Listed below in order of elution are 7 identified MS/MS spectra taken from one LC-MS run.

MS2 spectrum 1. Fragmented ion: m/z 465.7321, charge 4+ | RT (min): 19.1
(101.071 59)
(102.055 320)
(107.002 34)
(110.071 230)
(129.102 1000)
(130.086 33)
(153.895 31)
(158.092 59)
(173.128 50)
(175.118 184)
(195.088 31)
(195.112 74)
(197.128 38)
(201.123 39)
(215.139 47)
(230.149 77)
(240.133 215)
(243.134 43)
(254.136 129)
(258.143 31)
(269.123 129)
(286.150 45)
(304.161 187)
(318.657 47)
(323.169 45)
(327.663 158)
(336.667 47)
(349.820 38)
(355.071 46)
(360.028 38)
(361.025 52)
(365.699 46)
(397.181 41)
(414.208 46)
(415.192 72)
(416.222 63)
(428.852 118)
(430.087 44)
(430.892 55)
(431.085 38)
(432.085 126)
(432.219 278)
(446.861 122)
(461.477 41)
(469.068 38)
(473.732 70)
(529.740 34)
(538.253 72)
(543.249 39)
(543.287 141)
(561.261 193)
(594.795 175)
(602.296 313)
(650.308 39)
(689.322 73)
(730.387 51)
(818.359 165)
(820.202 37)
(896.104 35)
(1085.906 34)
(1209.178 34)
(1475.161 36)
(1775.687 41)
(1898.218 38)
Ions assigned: [(175.118, "y1"), (304.161, "y2"), (432.219, "y3"), (561.261, "y4"), (689.322, "y5"), (818.359, "y6"), (473.732, "y7^2"), (538.253, "y8^2"), (594.795, "y9^2"), (286.150, "b2"), (415.192, "b3"), (543.287, "b4"), (336.667, "b5^2"), (158.092, "y1-NH3"), (414.208, "y3-H2O"), (543.249, "y4-H2O"), (529.740, "y8-NH3^2"), (650.308, "y10-H2O^2"), (269.123, "b2-NH3"), (397.181, "b3-H2O"), (327.663, "b5-H2O^2"), (102.055, "a1"), (461.477, "p-NH3^4"), (215.139, "EL-CO internal"), (230.149, "EK-CO internal"), (240.133, "EK-H2O internal"), (243.134, "EL internal"), (258.143, "EK internal"), (101.071, "imm. Q")]
Leading candidate: EREKELEKEQEQER
Confidence: confident
Error: -1.5 ppm | Protein match: Protein PRRC2C (PRRC2C, Q9Y520) | Precursor neutral mass: 1858.899 Da

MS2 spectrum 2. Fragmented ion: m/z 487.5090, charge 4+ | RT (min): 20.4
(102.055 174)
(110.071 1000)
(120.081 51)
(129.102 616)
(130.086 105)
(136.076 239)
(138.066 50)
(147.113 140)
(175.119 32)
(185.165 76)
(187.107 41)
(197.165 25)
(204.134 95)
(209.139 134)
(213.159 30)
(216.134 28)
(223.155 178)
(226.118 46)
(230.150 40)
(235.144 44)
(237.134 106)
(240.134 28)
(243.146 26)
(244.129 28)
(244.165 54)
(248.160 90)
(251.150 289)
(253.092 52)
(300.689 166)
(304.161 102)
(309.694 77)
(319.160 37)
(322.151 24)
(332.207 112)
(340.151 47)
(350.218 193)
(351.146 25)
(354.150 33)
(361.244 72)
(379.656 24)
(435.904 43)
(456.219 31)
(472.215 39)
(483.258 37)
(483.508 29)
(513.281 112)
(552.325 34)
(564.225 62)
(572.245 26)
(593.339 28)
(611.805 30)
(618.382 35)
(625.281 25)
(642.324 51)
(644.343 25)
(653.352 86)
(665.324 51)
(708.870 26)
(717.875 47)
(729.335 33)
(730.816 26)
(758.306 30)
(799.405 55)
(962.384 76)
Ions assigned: [(147.113, "y1"), (248.160, "y2"), (361.244, "y3"), (618.382, "y5"), (309.694, "y5^2"), (552.325, "y9^2"), (653.352, "y11^2"), (435.904, "y11^3"), (717.875, "y12^2"), (799.405, "y13^2"), (251.150, "b2"), (350.218, "b3"), (513.281, "b4"), (642.324, "b5"), (665.324, "b11^2"), (129.102, "y1-H2O"), (130.086, "y1-NH3"), (230.150, "y2-H2O"), (300.689, "y5-H2O^2"), (644.343, "y11-H2O^2"), (708.870, "y12-H2O^2"), (332.207, "b3-H2O"), (223.155, "a2"), (185.165, "LV-CO internal"), (213.159, "LV internal"), (216.134, "DK-CO internal"), (243.146, "KN internal"), (244.129, "DK internal"), (102.055, "imm. E"), (110.071, "imm. H"), (136.076, "imm. Y")]
Leading candidate: HLVYESDKNKDEKLTK
Confidence: confident
Error: -2.1 ppm | Protein match: Reticulocalbin-1 (RCN1, Q15293) | Precursor neutral mass: 1946.007 Da

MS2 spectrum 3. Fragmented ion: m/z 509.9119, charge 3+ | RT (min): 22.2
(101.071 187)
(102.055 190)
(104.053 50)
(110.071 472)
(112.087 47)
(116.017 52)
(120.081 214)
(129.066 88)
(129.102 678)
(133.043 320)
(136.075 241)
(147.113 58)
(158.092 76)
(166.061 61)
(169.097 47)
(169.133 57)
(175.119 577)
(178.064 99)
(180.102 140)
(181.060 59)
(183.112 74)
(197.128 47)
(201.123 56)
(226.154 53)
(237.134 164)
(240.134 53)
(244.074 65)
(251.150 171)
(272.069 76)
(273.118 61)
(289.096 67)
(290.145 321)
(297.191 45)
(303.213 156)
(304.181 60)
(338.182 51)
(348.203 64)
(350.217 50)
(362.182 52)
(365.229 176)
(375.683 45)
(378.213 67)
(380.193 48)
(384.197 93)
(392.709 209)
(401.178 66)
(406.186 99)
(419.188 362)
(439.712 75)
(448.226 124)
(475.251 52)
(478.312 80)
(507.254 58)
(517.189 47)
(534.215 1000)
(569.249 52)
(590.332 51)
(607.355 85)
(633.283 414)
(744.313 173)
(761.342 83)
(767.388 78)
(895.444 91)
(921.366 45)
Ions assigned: [(175.119, "y1"), (290.145, "y2"), (419.188, "y3"), (534.215, "y4"), (633.283, "y5"), (761.342, "y6"), (921.366, "y7"), (365.229, "b3"), (478.312, "b4"), (607.355, "b5"), (304.181, "b5^2"), (767.388, "b6"), (384.197, "b6^2"), (895.444, "b7"), (448.226, "b7^2"), (158.092, "y1-NH3"), (273.118, "y2-NH3"), (401.178, "y3-H2O"), (517.189, "y4-NH3"), (744.313, "y6-NH3"), (348.203, "b3-NH3"), (590.332, "b5-NH3"), (375.683, "b6-NH3^2"), (439.712, "b7-NH3^2"), (237.134, "VH internal"), (251.150, "HL internal"), (289.096, "C(cam)Q internal"), (350.217, "VHL internal"), (362.182, "HLE-H2O internal"), (380.193, "HLE internal"), (101.071, "imm. Q"), (102.055, "imm. E"), (110.071, "imm. H"), (112.087, "imm. R-NH3"), (133.043, "imm. C(cam)")]
Leading candidate: KVHLEC(cam)QVDEDR
Confidence: confident
Error: -0.6 ppm | Protein match: Titin (TTN, Q8WZ42) | Precursor neutral mass: 1526.714 Da

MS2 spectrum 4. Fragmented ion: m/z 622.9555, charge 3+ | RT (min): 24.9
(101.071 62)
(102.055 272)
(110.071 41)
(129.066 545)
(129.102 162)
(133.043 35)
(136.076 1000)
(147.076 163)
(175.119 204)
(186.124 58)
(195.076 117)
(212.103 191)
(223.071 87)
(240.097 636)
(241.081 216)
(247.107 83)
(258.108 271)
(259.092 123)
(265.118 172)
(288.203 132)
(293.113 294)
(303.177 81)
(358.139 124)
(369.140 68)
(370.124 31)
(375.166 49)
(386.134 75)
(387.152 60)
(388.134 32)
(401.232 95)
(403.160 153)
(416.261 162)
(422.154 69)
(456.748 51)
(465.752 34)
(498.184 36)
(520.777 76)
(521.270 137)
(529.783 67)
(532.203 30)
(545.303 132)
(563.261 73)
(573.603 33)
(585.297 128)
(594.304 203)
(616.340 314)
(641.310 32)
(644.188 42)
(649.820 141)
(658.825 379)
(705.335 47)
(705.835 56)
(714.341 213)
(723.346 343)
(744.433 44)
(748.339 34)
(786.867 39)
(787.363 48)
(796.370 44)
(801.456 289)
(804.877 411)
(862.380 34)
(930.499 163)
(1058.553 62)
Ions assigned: [(175.119, "y1"), (303.177, "y2"), (416.261, "y3"), (545.303, "y4"), (616.340, "y5"), (744.433, "y6"), (801.456, "y7"), (401.232, "y7^2"), (930.499, "y8"), (465.752, "y8^2"), (1058.553, "y9"), (529.783, "y9^2"), (594.304, "y10^2"), (658.825, "y11^2"), (723.346, "y12^2"), (804.877, "y13^2"), (258.108, "b2"), (456.748, "y8-H2O^2"), (520.777, "y9-H2O^2"), (521.270, "y9-NH3^2"), (585.297, "y10-H2O^2"), (649.820, "y11-H2O^2"), (714.341, "y12-H2O^2"), (796.370, "y13-NH3^2"), (240.097, "b2-H2O"), (241.081, "b2-NH3"), (403.160, "b3-H2O"), (532.203, "b4-H2O"), (102.055, "a1"), (186.124, "GK internal"), (259.092, "EE internal"), (265.118, "YE-CO internal"), (293.113, "YE internal"), (369.140, "EEQ-H2O internal"), (370.124, "EEE-H2O internal"), (387.152, "EEQ internal"), (388.134, "EEE internal"), (422.154, "YEE internal"), (101.071, "imm. Q"), (136.076, "imm. Y")]
Leading candidate: EQYEEEQEGKAELQR at M+1
Confidence: probable
Precursor neutral mass: 1865.845 Da (M+1 peak)

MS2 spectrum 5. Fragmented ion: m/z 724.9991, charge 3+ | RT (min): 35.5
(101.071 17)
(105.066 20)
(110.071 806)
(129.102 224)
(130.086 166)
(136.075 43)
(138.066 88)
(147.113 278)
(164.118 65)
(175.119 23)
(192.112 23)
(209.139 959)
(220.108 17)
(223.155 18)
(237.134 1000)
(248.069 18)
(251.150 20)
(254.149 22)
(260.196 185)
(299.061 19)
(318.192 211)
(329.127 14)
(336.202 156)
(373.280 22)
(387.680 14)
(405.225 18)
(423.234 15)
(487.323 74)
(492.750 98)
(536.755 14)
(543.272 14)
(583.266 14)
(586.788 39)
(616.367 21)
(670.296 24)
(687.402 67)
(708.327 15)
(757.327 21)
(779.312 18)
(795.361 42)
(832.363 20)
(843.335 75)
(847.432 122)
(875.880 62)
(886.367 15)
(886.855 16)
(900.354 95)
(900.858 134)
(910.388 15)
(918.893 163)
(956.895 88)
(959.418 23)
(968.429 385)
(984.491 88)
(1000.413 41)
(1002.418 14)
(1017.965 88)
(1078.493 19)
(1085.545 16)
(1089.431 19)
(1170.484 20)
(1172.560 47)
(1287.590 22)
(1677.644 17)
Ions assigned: [(147.113, "y1"), (260.196, "y2"), (373.280, "y3"), (487.323, "y4"), (616.367, "y5"), (687.402, "y6"), (847.432, "y7"), (984.491, "y8"), (492.750, "y8^2"), (1085.545, "y9"), (543.272, "y9^2"), (1172.560, "y10"), (586.788, "y10^2"), (1287.590, "y11"), (708.327, "y12^2"), (795.361, "y14^2"), (918.893, "y16^2"), (968.429, "y17^2"), (1017.965, "y18^2"), (237.134, "b2"), (336.202, "b3"), (423.234, "b4"), (583.266, "b5"), (670.296, "b6"), (757.327, "b7"), (1000.413, "b9"), (843.335, "b15^2"), (900.354, "b16^2"), (956.895, "b17^2"), (129.102, "y1-H2O"), (130.086, "y1-NH3"), (910.388, "y16-NH3^2"), (959.418, "y17-H2O^2"), (318.192, "b3-H2O"), (405.225, "b4-H2O"), (1170.484, "b11-H2O"), (209.139, "a2"), (248.069, "SC(cam) internal"), (101.071, "imm. Q"), (110.071, "imm. H"), (900.858, "b16^2 M+1")]
Leading candidate: HVVSC(cam)SSQDSTHC(cam)AENLLK at M+1
Confidence: probable
Protein match: DNA repair protein XRCC1 (XRCC1, P18887) | Precursor neutral mass: 2171.975 Da (M+1 peak)

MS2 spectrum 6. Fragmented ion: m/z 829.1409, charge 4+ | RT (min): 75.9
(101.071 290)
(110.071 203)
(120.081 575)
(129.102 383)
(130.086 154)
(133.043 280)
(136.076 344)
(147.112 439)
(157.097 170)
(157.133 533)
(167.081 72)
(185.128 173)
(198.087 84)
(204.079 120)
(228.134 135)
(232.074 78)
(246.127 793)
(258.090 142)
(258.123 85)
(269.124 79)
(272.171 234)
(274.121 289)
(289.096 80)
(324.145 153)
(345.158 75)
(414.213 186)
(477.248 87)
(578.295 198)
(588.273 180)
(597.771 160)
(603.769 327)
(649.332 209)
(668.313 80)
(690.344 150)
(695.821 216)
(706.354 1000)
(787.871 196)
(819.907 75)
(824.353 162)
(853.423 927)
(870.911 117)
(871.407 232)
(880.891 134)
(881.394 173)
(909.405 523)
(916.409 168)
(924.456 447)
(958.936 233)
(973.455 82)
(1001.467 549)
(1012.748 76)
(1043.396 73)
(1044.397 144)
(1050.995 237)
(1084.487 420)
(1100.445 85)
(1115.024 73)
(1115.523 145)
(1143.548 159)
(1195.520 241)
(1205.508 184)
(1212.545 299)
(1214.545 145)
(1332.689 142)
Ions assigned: [(147.112, "y1"), (477.248, "y4"), (578.295, "y5"), (649.332, "y6"), (706.354, "y7"), (853.423, "y8"), (924.456, "y9"), (1084.487, "y10"), (1212.545, "y11"), (185.128, "b2"), (695.821, "b13^2"), (787.871, "b15^2"), (916.409, "b17^2"), (1001.467, "b19^2"), (1050.995, "b20^2"), (1115.024, "b21^2"), (129.102, "y1-H2O"), (130.086, "y1-NH3"), (1195.520, "y11-NH3"), (597.771, "y11-H2O^2"), (157.133, "a2"), (157.097, "GV internal"), (204.079, "C(cam)A-CO internal"), (228.134, "VQ internal"), (232.074, "C(cam)A internal"), (246.127, "C(cam)L-CO internal"), (258.090, "PC(cam) internal"), (274.121, "C(cam)L internal"), (289.096, "QC(cam) internal"), (101.071, "imm. Q"), (110.071, "imm. H"), (120.081, "imm. F"), (133.043, "imm. C(cam)"), (1115.523, "b21^2 M+1")]
Leading candidate: AIPSKHQGPC(cam)DQAPSPC(cam)LGVQC(cam)AFGATC(cam)AVK at M+1
Confidence: probable
Protein match: Agrin (AGRN, O00468) | Precursor neutral mass: 3312.534 Da (M+1 peak)

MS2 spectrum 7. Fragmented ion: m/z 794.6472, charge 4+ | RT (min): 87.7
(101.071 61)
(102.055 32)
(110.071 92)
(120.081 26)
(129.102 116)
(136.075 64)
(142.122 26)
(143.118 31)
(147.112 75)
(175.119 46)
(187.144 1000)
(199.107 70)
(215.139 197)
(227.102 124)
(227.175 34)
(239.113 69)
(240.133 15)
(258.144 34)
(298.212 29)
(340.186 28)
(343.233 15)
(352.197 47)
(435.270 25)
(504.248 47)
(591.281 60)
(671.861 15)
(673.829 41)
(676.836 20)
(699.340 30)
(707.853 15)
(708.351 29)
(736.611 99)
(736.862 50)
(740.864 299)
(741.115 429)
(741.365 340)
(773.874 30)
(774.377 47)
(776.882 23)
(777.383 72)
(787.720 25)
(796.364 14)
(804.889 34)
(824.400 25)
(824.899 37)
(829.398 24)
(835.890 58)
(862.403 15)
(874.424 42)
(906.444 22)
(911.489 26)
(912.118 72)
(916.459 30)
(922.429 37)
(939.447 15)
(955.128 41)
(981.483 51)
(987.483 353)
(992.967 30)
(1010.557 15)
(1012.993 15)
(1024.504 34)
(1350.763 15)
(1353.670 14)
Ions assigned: [(147.112, "y1"), (504.248, "y4"), (591.281, "y5"), (777.383, "y7"), (707.853, "y13^2"), (804.889, "y15^2"), (862.403, "y16^2"), (874.424, "y24^3"), (912.118, "y25^3"), (955.128, "y26^3"), (987.483, "y27^3"), (740.864, "y27^4"), (215.139, "b2"), (129.102, "y1-H2O"), (258.144, "y2-H2O"), (699.340, "y13-NH3^2"), (187.144, "a2"), (199.107, "PE-CO internal"), (227.102, "PE internal"), (239.113, "HT internal"), (340.186, "IPE internal"), (102.055, "imm. E"), (110.071, "imm. H"), (708.351, "y13^2 M+1"), (741.115, "y27^4 M+1"), (741.365, "y27^4 M+2")]
Leading candidate: TIPELSVRPSELEDGHTALNTHSVSPMEK at M+1
Confidence: probable
Protein match: Protein RRP5 homolog (PDCD11, Q14690) | Precursor neutral mass: 3174.560 Da (M+1 peak)

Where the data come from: Sample organism: Homo sapiens. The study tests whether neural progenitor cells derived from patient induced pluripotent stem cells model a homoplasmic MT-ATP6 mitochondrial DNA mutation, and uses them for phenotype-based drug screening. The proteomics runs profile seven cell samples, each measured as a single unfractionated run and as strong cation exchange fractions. The sample: method: strong cation exchange fractionation; extract: strong cation exchange peptide fraction; fraction: SCX fraction X. Proteins were proteolysed with trypsin. MS2 fragmentation method: HCD.